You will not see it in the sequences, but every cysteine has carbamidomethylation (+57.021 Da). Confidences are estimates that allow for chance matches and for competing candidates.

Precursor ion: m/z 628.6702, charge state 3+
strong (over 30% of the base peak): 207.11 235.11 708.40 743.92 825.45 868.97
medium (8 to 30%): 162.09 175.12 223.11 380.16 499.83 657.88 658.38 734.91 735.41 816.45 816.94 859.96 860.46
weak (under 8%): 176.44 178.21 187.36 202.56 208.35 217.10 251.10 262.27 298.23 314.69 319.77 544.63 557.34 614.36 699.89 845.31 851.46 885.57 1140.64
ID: FSYATSNDILKEALRR
Posterior probability: 99%
Mods: none
Elemental formula: C83H134N24O26
Calculated monoisotopic mass: 1882.9901 Da
Matched intensity: 90%
Cleavages seen: 10 of 15
From protein: Aminotransferase (Fjoh_1747, A5FJ40)
Protein positions: 374-389
Species: Flavobacterium johnsoniae
Measured neutral mass: 1882.989 Da
Order taken from the database: L10-R15
Fragment ions: 175.12 is y1+; 207.11 is a2+; 217.10 is b2-H2O+; 223.11 is internal SY-CO; 235.11 is b2+; 251.10 is internal SY; 380.16 is b3-H2O+; 499.83 is y8++; 557.34 is y9++; 614.36 is y10++; 657.88 is y11++; 658.38 is y11++ iso1; 699.89 is y12-NH3++; 708.40 is y12++; 734.91 is y13-H2O++; 735.41 is y13-NH3++; 743.92 is y13++; 816.45 is y14-H2O++; 816.94 is y14-NH3++; 825.45 is y14++; 859.96 is y15-H2O++; 860.46 is y15-NH3++; 868.97 is y15++; 885.57 is y7+

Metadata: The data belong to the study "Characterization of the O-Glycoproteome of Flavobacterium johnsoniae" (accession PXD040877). Origin (species): Flavobacterium johnsoniae UW101. Conditions of this sample: strain: UW101; extract: SDS-PAGE gel bands, trypsin digest. The proteins had been digested by trypsin. The instrument in this experiment was Orbitrap Fusion Lumos.